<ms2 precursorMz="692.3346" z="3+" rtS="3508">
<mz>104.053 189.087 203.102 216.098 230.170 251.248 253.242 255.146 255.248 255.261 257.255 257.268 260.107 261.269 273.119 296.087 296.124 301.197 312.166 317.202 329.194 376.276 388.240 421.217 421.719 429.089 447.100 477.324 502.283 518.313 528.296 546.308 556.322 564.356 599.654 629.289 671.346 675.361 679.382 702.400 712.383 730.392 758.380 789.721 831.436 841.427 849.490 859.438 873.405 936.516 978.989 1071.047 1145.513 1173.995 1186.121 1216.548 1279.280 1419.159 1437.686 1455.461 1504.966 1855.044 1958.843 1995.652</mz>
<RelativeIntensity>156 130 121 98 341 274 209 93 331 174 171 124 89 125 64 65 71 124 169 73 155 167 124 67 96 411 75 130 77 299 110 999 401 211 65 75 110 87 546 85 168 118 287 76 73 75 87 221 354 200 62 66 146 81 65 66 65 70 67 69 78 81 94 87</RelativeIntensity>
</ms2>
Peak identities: 329.194 [y3] | 556.322 [y6] | 671.346 [y7] | 758.380 [y8] | 873.405 [y9] | 1145.513 [y12] | 1216.548 [y13] | 317.202 [b1] | 388.240 [b2] | 546.308 [b4] | 730.392 [b6] | 859.438 [b7] | 255.146 [y2-17] | 312.166 [y3-17] | 528.296 [b4-18] | 712.383 [b6-18] | 841.427 [b7-18] | 518.313 [a4] | 702.400 [a6] | 831.436 [a7] | 216.098 [internal-AGS] | 273.119 [internal-GSQ] | 230.170 [tag ion]
Best candidate: (tmt)-SAGTPSEAGSQDSDGAVGPR
Assignment confidence: 99%
Formula: C80[13C]4H136N25[15N]O35
Monoisotopic mass: 2073.9766 Da
Precursor error: +2.6 ppm
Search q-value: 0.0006
Protein: Dynein cytoplasmic 1 intermediate chain 2 (A0A3Q2DFL3)
Location: 84-103
Precursor neutral mass: 2073.982 Da
Residues the ladder does not order: G3-T4, P5-S6, G9-Q11, G15-V17, G18-R20

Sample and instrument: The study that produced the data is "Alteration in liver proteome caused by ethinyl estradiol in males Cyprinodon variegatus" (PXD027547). Biological source: Cyprinodon variegatus. Sample details: run type: fraction series; material: liver; sex: male; TMT mix: 5 ethinyl estradiol 100 ng/L pools and 5 solvent control (DMSO) pools; time: 7 days exposure. The digesting enzyme was trypsin. The instrument in this experiment was LTQ Orbitrap Elite.